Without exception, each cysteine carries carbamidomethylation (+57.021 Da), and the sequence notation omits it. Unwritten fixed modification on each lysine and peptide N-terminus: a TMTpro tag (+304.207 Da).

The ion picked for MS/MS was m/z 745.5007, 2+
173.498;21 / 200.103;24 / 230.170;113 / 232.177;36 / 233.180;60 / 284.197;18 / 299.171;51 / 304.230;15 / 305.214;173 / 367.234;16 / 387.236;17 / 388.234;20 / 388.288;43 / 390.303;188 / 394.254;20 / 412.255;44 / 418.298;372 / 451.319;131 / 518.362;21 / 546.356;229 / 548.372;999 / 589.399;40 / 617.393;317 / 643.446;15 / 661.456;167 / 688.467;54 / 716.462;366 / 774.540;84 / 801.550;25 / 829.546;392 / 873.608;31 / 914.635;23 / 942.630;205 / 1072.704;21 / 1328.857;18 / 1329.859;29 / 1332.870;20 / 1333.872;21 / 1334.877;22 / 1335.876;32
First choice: QLAIVLPK [0.75]
Observed mass: 1488.987 Da
Interpreted peaks: 451.32 = y1 +K; 548.37 = y2 +P; 661.46 = y3 +L; 873.61 = y5 +IV; 546.36 = b2 +QL; 617.39 = b3 +A; 829.55 = b5 +IV; 942.63 = b6 +L; 643.45 = y3-H2O; 518.36 = a2; 589.40 = a3; 801.55 = a5; 914.64 = a6; 284.20 = internal AIV; 305.21 = whole tag

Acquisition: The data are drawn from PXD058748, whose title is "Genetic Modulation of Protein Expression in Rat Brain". Sample from Rattus norvegicus. Experimental condition: material: whole brain. Protease used: trypsin. The spectra come from Orbitrap Fusion, and fragmentation was by HCD.